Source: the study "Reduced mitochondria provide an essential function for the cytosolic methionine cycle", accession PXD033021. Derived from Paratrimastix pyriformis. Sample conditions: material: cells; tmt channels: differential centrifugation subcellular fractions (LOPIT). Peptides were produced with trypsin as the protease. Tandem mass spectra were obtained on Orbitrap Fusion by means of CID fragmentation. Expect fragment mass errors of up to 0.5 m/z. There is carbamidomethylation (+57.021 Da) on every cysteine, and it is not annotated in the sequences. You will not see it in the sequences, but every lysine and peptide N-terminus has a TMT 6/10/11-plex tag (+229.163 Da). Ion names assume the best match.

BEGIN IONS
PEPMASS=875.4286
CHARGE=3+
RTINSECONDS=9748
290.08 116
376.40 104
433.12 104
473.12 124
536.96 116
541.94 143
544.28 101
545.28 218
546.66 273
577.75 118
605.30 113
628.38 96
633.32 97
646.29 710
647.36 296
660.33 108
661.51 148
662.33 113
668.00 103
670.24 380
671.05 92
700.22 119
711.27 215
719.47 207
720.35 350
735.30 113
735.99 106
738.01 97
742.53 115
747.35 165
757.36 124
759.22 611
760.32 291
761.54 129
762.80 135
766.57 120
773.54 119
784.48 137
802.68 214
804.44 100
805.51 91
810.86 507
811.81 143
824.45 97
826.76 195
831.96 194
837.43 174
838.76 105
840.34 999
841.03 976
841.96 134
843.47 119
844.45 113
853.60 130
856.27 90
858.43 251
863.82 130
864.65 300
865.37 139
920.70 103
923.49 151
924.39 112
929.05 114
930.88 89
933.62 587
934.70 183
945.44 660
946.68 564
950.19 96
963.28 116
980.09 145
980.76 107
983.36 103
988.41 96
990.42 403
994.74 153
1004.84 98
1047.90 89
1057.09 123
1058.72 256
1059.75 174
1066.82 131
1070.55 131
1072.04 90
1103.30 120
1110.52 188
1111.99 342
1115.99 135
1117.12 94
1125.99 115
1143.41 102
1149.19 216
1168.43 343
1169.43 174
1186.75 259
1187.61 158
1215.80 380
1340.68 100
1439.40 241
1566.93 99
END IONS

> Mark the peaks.
  290.08 y2
  545.28 b3
  646.29 y5
  647.36 y5 M+1
  660.33 b4
  670.24 b10^2
  747.35 b5
  759.22 y6
  760.32 y6 M+1
  840.34 b13^2
  858.43 b6-H2O
  933.62 b14^2
  945.44 y7
  963.28 b7
  990.42 b15^2
  1058.72 y8
  1059.75 y8 M+1
  1110.52 b8
  1111.99 b17^2
  1168.43 b18^2
  1186.75 y9
  1187.61 y9 M+1

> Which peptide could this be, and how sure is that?
1. DVTDSESFNDVQLWLNEIDR	0.99